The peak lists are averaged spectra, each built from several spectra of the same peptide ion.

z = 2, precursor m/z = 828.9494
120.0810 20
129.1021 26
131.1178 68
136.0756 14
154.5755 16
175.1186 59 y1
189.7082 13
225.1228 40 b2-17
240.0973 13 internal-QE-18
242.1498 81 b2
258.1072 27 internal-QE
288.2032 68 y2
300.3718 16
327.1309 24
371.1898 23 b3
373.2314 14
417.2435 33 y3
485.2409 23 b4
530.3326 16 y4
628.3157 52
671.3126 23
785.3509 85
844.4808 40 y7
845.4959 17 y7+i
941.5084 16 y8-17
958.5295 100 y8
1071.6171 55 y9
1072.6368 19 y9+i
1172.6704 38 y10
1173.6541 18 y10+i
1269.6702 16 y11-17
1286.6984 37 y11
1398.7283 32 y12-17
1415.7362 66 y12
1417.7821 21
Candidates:
#1 IQENTLNSNLLEIR (0.99)
Formula: C70H121N21O25
Intensity explained: 68%
Cleavages seen: 10 of 13
Protein's organism: Homo sapiens
Order taken from the database: I1-Q2, S8-L10

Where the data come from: The sample originates from Homo sapiens. Fragmentation = HCD.